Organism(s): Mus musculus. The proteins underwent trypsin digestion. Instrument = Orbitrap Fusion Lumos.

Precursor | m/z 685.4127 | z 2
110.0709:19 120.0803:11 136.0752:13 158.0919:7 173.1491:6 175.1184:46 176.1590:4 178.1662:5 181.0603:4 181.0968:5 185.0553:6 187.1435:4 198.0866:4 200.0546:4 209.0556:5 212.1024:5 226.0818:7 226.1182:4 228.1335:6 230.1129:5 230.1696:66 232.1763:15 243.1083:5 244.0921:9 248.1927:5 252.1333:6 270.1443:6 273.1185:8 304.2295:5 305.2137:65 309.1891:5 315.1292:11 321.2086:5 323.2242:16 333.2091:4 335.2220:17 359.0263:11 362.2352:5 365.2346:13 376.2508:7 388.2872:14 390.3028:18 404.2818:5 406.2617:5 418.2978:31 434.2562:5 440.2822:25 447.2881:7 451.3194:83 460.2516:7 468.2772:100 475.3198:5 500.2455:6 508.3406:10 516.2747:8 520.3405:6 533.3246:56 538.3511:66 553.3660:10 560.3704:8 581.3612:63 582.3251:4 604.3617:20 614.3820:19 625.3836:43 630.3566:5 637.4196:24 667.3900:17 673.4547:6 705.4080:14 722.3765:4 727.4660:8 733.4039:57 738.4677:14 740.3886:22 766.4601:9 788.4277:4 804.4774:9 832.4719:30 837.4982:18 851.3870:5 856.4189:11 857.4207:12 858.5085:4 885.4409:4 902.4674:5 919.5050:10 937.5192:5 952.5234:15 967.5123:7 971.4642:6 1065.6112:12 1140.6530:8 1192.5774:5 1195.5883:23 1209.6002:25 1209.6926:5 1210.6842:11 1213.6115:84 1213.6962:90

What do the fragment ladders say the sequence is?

A precursor at m/z 685.4127 with charge 2+ means a neutral mass of 1368.811 Da.

With water plus a proton (19.018) as the starting point, the y ladder from the C-terminus reads:
y1 451.3194: +432.3016 = K(+304.21)
y2 538.3511: +87.0317 = S
y3 637.4196: +99.0685 = V
y4 766.4601: +129.0405 = E
y5 837.4982: +71.0381 = A
y6 952.5234: +115.0252 = D
Last y -> MH+ (whole peptide): 417.29 = L/I with the terminal +304.21

b series, read from the N-terminus, beginning at a proton (1.007):
b1 418.2978: +417.2905 = L/I with the terminal +304.21
b2 533.3246: +115.0268 = D
b3 604.3617: +71.0371 = A
b4 733.4039: +129.0422 = E
b5 832.4719: +99.0680 = V
b6 919.5050: +87.0331 = S
The last b ion falls 432.30 short of MH+ minus water, which corresponds to K(+304.21)

The matched peptide is [TMTpro]-LDAEVSK[TMTpro], calculated mass 1368.811 Da. These steps cannot tell L from I.

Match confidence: confident, 99%
Ion assignments: whole tag at 305.2137; a1+ at 390.3028; b1+ at 418.2978; y1+ at 451.3194; y2-H2O+ at 520.3405; b2+ at 533.3246; y2+ at 538.3511; b3+ at 604.3617; y3+ at 637.4196; a4+ at 705.4080; b4+ at 733.4039; y4+ at 766.4601; a5+ at 804.4774; b5+ at 832.4719; y5+ at 837.4982; b6+ at 919.5050; y6+ at 952.5234